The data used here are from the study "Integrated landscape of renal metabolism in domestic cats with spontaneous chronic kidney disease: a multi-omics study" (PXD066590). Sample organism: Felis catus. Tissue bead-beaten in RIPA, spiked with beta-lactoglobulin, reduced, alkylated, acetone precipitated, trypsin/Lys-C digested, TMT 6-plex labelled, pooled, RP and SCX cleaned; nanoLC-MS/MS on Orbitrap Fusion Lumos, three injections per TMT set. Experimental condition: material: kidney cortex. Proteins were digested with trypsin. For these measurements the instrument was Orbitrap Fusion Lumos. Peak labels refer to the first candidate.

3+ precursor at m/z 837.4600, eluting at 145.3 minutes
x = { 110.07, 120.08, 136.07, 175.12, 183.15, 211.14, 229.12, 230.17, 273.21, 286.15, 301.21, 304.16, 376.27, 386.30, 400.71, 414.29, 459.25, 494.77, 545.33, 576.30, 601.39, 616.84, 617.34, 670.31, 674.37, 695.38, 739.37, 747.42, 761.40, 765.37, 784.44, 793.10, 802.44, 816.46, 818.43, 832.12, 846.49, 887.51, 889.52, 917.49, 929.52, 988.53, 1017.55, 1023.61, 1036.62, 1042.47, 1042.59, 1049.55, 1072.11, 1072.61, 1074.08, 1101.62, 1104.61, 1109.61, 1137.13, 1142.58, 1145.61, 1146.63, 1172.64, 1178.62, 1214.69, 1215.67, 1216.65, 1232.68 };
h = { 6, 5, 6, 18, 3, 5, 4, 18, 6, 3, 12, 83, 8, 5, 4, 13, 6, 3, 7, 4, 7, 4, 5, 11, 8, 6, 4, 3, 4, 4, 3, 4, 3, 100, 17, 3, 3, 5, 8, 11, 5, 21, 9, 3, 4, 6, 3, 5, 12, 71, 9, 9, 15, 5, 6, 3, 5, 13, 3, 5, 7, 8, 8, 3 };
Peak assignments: {"175.12": "y1", "304.16": "y2", "670.31": "y6", "301.21": "b1", "414.29": "b2", "545.33": "b3", "674.37": "b4", "761.40": "b5", "818.43": "b6", "917.49": "b7", "988.53": "b8", "1101.62": "b9", "1214.69": "b10", "286.15": "y2-H2O", "1232.68": "y11-CH4SO", "273.21": "a1", "386.30": "a2", "230.17": "whole tag"}
Top hit: (tmt)-AIMESGVAILPLLM(ox)RPPGDER, high, 99%
Modifications: a TMT 6/10/11-plex tag on the N-terminus and oxidation on M14
Formula: C107[13C]4H189N28[15N]O32S2
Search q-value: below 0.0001